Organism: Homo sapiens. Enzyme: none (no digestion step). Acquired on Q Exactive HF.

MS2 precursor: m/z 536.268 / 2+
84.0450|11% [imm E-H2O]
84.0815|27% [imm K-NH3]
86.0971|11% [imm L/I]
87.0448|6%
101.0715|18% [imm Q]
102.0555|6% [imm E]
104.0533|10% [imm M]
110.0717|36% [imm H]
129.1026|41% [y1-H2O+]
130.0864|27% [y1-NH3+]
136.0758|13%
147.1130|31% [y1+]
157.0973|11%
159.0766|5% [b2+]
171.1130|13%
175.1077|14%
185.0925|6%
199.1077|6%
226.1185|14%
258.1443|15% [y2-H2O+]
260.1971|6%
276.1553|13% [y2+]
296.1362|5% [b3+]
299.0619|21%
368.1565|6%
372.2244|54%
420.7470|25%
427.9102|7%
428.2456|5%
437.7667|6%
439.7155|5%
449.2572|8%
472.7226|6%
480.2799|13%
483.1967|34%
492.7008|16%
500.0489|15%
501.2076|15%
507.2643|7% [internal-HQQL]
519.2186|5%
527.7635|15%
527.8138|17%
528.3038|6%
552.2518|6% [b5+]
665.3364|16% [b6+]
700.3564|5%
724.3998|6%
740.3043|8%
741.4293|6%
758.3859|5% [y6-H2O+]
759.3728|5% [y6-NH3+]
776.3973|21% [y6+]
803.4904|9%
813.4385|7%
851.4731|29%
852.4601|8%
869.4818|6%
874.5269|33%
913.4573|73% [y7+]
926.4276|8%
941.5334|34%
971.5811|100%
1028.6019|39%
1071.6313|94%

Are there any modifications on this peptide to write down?
No, nothing to report.

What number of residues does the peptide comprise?
The peptide is 9 residues long.

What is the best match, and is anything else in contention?
GTHQQLMEK - secure, 99%
Probably co-isolated: TPAMQRKKL, 2+, precursor 536.82. Ions: b2+ 199.11, y2+ 260.20, y6+ 803.49, b7+ 813.44, y7+ 874.53, b8+ 941.53, y8+ 971.58